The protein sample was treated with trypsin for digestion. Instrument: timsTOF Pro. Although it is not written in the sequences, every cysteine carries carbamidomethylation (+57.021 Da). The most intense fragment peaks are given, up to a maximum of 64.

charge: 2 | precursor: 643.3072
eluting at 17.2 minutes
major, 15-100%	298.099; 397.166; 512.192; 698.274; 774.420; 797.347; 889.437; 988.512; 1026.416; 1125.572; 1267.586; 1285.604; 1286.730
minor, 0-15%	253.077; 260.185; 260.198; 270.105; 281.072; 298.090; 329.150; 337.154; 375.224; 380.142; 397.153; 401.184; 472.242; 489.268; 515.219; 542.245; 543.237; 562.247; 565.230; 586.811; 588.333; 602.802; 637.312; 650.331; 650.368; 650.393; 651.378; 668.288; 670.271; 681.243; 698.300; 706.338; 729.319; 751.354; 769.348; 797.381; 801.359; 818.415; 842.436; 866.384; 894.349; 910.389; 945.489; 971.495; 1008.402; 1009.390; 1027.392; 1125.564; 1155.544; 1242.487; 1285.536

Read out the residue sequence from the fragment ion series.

Precursor m/z 643.3072 at 2+ works out to 1284.600 Da neutral mass.

Beginning at water plus a proton (19.018), read the y ions from the C-terminus:
y2 260.198: +241.180 = a gap that may be K + L/I (this step gives no order)
y3 375.224: +115.026 = D
y4 489.268: +114.044 = N
y5 588.333: +99.065 = V
y6 774.420: +186.087 = W
y7 889.437: +115.017 = D
y8 988.512: +99.075 = V
y9 1125.572: +137.060 = H
Subtracting the last y ion from MH+: 160.04 = C(+57.02)

Starting from a proton (1.007), the b series reads from the N-terminus:
b2 298.099: +297.092 = a gap that may be C(+57.02) + H (this step gives no order)
b3 397.166: +99.067 = V
b4 512.192: +115.026 = D
b5 698.274: +186.082 = W
b6 797.347: +99.073 = V
b8 1026.416: +229.069 = a gap that may be D + N (this step gives no order)
From the final b ion to the full peptide (MH+, water subtracted): 241.18 = a gap that may be K + L/I (this step gives no order)

What the steps support is CHVDWVND[gap 241.180]; they leave the rest open.

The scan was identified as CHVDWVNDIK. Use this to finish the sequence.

Gap 241.180 -> IK (241.179)
Its calculated mass is 1284.592 Da, and the precursor gives 1284.600.

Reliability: near certain, 99%
Fragment matches:
260.198	y2
375.224	y3
489.268	y4
588.333	y5
774.420	y6
889.437	y7
988.512	y8
1125.572	y9
298.099	b2
397.166	b3
512.192	b4
698.274	b5
797.347	b6
1026.416	b8
472.242	y4-NH3
971.495	y8-NH3
894.349	b7-NH3
1008.402	b8-H2O
1009.390	b8-NH3
270.105	a2
769.348	a6
1285.604	prec
401.184	int. VDW